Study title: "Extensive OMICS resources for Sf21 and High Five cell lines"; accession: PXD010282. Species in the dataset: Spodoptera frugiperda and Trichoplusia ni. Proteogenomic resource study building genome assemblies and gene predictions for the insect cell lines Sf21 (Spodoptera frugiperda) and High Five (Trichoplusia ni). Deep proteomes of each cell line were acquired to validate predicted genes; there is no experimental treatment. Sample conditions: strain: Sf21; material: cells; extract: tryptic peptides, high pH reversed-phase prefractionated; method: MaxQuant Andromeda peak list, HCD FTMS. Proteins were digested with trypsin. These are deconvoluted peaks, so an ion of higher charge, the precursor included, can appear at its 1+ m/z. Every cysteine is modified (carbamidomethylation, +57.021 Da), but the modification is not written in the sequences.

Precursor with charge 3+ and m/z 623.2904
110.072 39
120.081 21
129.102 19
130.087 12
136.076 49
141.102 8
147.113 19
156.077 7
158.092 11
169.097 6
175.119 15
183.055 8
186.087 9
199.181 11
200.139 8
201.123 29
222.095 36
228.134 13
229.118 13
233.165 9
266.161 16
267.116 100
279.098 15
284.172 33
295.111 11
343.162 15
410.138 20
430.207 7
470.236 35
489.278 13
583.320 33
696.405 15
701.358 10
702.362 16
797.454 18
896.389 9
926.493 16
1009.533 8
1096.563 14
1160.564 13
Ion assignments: Imm-H (110.072), y1-H2O+ (129.102), y1-NH3+ (130.087), Imm-Y (136.076), y1+ (147.113), internal NA-CO (158.092), internal NA (186.087), internal LN-CO (200.139), internal DL-CO (201.123), internal LN (228.134), internal DL (229.118), y2-H2O+ (266.161), a2+ (267.116), internal YD (279.098), y2+ (284.172), b2+ (295.111), internal DLN (343.162), b3+ (410.138), y4+ (470.236), y5+ (583.320), y6+ (696.405), y7+ (797.454), y8+ (926.493), y9-CH4SO+ (1009.533), y10-CH4SO+ (1096.563), y10+ (1160.564)
Possible sequences: {"MYDLNASM[Oxidation]ETILGEHK": "high, 99%"}
Modified residues: oxidation on M8; Formula: C79H126N20O28S2; Intensity explained: 77%; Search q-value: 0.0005; Organism: Spodoptera frugiperda; Measured neutral mass: 1866.849 Da; Stretches of unproven order: M1-Y2, L4-A6, S7-M8, G13-E14